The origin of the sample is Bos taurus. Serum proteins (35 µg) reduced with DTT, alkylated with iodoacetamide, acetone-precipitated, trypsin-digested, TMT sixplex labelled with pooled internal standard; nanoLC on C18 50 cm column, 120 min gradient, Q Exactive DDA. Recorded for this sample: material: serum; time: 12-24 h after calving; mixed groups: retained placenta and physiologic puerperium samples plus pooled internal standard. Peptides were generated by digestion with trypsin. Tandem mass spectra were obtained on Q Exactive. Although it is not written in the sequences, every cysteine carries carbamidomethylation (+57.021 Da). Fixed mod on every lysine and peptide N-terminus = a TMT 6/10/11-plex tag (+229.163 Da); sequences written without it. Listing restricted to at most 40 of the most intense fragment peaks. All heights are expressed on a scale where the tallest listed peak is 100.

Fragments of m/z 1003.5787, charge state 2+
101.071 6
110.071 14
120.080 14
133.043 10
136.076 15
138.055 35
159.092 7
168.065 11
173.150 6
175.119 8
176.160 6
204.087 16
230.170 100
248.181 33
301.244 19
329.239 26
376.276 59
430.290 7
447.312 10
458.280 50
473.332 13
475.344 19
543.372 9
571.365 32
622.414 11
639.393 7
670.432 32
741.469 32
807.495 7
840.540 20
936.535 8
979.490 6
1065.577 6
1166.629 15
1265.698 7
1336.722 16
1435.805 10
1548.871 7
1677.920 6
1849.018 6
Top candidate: VEIVAVTEENAFVK
Certainty: 99%
Lower-ranked matches: none close
Modified residues: only the fixed ones; Chemical formula: C86[13C]8H154N18[15N]2O27; Explained intensity: 71%; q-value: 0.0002; Species: Bos taurus; Measured neutral mass: 2005.143 Da; Residues the ladder does not order: N10-A11
Peak annotations: 376.276 (y1); 475.344 (y2); 622.414 (y3); 807.495 (y5); 936.535 (y6); 1065.577 (y7); 1166.629 (y8); 1265.698 (y9); 1336.722 (y10); 1435.805 (y11); 1548.871 (y12); 1677.920 (y13); 329.239 (b1); 458.280 (b2); 571.365 (b3); 670.432 (b4); 741.469 (b5); 840.540 (b6); 301.244 (a1); 430.290 (a2); 543.372 (a3); 120.080 (imm. F); 230.170 (intact tag)